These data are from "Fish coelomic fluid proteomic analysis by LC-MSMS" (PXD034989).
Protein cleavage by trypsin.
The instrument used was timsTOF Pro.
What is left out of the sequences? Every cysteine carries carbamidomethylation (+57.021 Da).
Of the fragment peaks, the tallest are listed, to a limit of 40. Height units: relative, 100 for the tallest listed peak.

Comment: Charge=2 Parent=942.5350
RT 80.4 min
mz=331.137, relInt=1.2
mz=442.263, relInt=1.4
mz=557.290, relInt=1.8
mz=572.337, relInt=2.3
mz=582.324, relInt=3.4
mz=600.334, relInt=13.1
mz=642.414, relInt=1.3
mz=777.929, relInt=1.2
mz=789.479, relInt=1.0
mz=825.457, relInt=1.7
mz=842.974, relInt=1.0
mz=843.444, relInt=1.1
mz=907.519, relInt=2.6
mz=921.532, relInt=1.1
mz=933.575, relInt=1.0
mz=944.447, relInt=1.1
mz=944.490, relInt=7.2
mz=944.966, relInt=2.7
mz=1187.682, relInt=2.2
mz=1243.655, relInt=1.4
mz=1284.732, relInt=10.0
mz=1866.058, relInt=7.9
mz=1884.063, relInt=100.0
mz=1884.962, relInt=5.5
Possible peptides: {"AKLEGTPPLGMFPLTLAK": "90%"}
Elemental formula: C88H146N20O23S
Theoretical neutral mass: 1883.0590 Da
Precursor error: -1.9 ppm
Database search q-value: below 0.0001
Observed mass: 1883.055 Da
Stretches of unproven order: A1-K2, L3-E4, G5-T6, P8-L9, G10-M11, P13-K18
Peak annotations:
* 642.414 = y6
* 789.479 = y7
* 1187.682 = y11
* 1284.732 = y12
* 842.974 = y16++
* 442.263 = b4
* 600.334 = b6
* 907.519 = b9
* 582.324 = b6-H2O
* 825.457 = b16-NH3++
* 572.337 = a6
* 1884.063 = precursor